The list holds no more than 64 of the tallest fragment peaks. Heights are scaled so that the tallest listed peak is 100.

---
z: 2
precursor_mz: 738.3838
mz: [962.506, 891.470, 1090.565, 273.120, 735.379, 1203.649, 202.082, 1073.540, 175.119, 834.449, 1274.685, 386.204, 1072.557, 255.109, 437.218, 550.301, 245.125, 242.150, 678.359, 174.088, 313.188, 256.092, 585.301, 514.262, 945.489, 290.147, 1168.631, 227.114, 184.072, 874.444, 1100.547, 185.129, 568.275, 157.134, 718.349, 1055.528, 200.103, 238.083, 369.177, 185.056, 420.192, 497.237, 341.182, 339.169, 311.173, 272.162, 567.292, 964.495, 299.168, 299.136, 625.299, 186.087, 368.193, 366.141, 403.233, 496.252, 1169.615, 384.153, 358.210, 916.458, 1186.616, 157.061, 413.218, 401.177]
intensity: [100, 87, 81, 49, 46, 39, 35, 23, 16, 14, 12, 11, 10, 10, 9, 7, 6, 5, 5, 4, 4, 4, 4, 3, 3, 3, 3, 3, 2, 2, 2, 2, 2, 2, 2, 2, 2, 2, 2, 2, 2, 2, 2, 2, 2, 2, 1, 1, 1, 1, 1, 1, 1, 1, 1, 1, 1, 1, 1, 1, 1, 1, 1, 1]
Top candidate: NSALQAGVGQIFDR
Confidence: very strong
Formula: C63H102N20O21; Calculated monoisotopic mass: 1474.7528 Da; Precursor error: +0.1 ppm; Share of listed intensity explained: 95%; Bonds covered: 12 of 13; Order not shown by the fragments: N1-S2
Fragment matches: 157.134 (int(AL-28)), 174.088 (a2), 175.119 (y1), 184.072 (b2-18), 185.056 (b2-17), 185.129 (int(AL)), 186.087 (int(GQ)), 200.103 (int(QA)), 202.082 (b2), 242.150 (int(LQ)), 245.125 (a3), 255.109 (b3-18), 256.092 (b3-17), 272.162 (int(SAL)), 273.120 (b3), 290.147 (y2), 313.188 (int(ALQ)), 358.210 (a4), 368.193 (b4-18), 369.177 (b4-17), 386.204 (b4), 420.192 (y3-17), 437.218 (y3), 496.252 (b5-18), 497.237 (b5-17), 514.262 (b5), 550.301 (y4), 567.292 (b6-18), 568.275 (b6-17), 585.301 (b6), 625.299 (b7-17), 678.359 (y5), 718.349 (y6-17), 735.379 (y6), 834.449 (y7), 874.444 (y8-17), 891.470 (y8), 962.506 (y9), 1072.557 (y10-18), 1073.540 (y10-17), 1090.565 (y10), 1186.616 (b12), 1203.649 (y11), 1274.685 (y12)

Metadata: Species in the dataset: Spodoptera frugiperda and Trichoplusia ni. Experimental condition: strain: High Five; material: cells; extract: tryptic peptides, high pH reversed-phase prefractionated; method: MaxQuant Andromeda peak list, HCD FTMS. The protease used was trypsin. Charge deconvolution was applied to those fragments whose charge was readable.